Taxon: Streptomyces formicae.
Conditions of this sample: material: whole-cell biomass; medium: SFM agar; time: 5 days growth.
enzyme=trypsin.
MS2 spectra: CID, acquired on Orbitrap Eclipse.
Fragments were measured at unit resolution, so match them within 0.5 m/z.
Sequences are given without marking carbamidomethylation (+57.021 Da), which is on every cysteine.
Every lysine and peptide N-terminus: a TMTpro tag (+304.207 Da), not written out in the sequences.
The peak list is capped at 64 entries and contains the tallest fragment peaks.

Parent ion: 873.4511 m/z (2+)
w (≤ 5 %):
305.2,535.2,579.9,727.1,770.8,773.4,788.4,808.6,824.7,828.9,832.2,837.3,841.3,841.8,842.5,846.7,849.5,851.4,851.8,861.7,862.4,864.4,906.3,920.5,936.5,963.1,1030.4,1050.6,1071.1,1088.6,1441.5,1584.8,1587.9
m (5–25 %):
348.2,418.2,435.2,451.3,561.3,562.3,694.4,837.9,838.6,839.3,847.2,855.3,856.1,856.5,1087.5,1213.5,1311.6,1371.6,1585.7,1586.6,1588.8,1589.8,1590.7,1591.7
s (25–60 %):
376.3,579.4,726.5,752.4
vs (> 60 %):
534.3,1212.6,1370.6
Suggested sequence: APWGYAFDVPYR
Assignment confidence: 0.90
Not ruled out: none found
Modifications: only the fixed ones; Theoretical neutral mass: 1744.8898 Da; Precursor mass error: -1.2 ppm; Backbone bonds with an ion: 5 of 11; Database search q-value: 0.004; Protein match: Uncharacterized protein (KY5_0160c, A0A291Q100); Residues: 103-114; Taxon: Streptomyces formicae; Stretches of unproven order: P2-W3, Y5-D8, P10-R12
Labelled peaks: 348.2 -> a_1 | 376.3 -> b_1 | 418.2 -> y_3-NH3 | 435.2 -> y_3 | 534.3 -> y_4 | 535.2 -> y_4 13C | 849.5 -> y_7-H2O | 1030.4 -> y_8 | 1087.5 -> y_9 | 1088.6 -> y_9 13C | 1212.6 -> b_8 | 1213.5 -> b_8 13C | 1311.6 -> b_9 | 1370.6 -> y_11 | 1371.6 -> y_11 13C